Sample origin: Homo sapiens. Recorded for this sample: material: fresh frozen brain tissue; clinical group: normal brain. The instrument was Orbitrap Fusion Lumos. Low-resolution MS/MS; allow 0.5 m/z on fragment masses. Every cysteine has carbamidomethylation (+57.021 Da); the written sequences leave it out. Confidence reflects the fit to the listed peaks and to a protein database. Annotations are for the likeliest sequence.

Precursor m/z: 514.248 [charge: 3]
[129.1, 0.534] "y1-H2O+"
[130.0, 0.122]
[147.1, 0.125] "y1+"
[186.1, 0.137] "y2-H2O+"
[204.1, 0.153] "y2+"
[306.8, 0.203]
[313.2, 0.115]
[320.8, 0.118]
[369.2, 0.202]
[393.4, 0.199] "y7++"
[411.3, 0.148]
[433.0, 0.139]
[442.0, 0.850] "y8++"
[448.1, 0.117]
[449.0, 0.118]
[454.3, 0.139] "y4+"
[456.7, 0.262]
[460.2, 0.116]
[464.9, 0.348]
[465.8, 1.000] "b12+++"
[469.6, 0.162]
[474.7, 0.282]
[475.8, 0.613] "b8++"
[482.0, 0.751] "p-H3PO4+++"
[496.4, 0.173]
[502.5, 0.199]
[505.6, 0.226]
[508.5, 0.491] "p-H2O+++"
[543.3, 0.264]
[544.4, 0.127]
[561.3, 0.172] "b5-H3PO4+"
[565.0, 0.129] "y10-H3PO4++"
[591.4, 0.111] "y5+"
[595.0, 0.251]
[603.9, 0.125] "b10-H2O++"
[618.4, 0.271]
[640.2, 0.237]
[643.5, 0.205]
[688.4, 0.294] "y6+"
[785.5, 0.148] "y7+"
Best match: EGKYT[Phospho]PPPHHIGK
Confidence in the match: very high, 99%
Molecular formula: C67H102N19O21P | Explained intensity: 58% | Backbone bonds with an ion: 7 of 12 | Species: Homo sapiens | Precursor neutral mass: 1539.722 Da | Order not fixed by the main ion series: E1-T5, H10-I11